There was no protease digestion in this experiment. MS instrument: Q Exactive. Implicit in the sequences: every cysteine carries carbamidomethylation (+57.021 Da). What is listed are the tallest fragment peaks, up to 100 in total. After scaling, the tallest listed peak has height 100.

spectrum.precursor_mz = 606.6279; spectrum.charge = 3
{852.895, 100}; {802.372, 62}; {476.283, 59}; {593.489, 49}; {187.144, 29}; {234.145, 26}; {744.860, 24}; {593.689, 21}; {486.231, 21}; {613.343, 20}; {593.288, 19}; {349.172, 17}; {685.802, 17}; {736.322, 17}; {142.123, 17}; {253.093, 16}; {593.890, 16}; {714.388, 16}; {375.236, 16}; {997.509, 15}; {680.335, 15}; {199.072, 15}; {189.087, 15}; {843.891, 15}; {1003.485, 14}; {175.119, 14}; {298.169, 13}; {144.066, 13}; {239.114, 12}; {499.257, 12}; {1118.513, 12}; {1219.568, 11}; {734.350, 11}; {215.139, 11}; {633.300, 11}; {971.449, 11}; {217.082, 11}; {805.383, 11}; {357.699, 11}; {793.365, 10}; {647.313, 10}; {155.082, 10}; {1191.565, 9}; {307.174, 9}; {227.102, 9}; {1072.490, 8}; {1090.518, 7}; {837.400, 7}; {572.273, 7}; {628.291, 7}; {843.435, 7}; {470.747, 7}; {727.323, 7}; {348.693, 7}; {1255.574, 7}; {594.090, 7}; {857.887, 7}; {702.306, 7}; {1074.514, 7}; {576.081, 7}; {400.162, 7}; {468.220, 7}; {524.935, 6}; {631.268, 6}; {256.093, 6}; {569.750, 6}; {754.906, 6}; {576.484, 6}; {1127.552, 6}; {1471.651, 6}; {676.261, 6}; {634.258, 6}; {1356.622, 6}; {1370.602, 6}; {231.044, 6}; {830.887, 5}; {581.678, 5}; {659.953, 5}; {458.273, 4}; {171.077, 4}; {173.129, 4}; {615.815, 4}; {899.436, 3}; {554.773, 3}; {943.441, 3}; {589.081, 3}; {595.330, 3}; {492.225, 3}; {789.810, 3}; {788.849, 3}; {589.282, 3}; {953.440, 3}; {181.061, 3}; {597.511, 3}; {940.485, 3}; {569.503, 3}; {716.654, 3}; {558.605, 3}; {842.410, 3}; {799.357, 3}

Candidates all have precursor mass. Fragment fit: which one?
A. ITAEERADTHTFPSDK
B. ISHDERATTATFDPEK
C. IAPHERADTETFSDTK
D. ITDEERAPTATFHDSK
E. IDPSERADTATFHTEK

Pick D, ITDEERAPTATFHDSK. Matches among the b and y ions: 6 for A, 1 for B, 1 for C, 15 for D and 1 for E.

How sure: firm, 99%
Assignments:
234.145 y2
349.172 y3
486.231 y4
633.300 y5
734.350 y6
805.383 y7
1003.485 y9
1074.514 y10
615.815 y11++
680.335 y12++
744.860 y13++
802.372 y14++
852.895 y15++
215.139 b2
593.288 b11++
468.220 y4-H2O
793.365 y14-H2O++
843.891 y15-H2O++
727.323 b6-NH3
187.144 a2
400.162 int. FHD